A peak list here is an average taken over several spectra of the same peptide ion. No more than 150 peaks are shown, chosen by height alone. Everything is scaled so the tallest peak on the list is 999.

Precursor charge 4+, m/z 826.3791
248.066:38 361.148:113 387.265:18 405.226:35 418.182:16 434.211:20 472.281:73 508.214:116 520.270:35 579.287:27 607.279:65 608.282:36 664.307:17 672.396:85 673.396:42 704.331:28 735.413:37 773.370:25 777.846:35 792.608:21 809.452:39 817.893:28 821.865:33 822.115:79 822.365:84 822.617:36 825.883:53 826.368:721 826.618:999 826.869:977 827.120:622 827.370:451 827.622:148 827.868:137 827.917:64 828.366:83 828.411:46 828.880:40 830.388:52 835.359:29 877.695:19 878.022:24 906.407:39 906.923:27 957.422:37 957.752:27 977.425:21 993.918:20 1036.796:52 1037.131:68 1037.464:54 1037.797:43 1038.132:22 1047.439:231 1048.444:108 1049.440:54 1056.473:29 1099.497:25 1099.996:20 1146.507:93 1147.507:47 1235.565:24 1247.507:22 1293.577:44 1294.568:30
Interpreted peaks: 387.265 is y3; 672.396 is y6; 809.452 is y7; 405.226 is y7++; 520.270 is y9++; 773.370 is y13++; 1036.796 is y29+++; 777.846 is y29++++; 434.211 is b5; 835.359 is b10; 418.182 is b10++; 906.407 is b11; 977.425 is b12; 1247.507 is b24++; 877.695 is b25+++; 821.865 is precursor-H2O++++; 822.115 is precursor-NH3++++; 826.368 is precursor++++; 673.396 is y6 isotope; 822.365 is precursor-NH3++++ isotope; 822.617 is precursor-NH3++++ 2nd isotope; 826.618 is precursor++++ isotope; 826.869 is precursor++++ 2nd isotope; 827.120 is precursor++++ 3rd isotope; 878.022 is b25+++ isotope; 1037.131 is y29+++ isotope; 1037.464 is y29+++ 2nd isotope; 1037.797 is y29+++ 3rd isotope
Peptide call: HGPAAGGSAEAAEEQQHEVEYDTEHGLDVLR [90%]
PTMs: none
Elemental formula: C138H208N42O53
Monoisotopic mass: 3301.4872 Da
Cleavages seen: 10 of 30
Order not fixed by the main ion series: H1-G2, P3-A5, G6-E10, E13-E18, V19-D22, T23-E24, G26-D28, V29-R31

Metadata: Biological source: Zea mays. Spectra were acquired by CID fragmentation.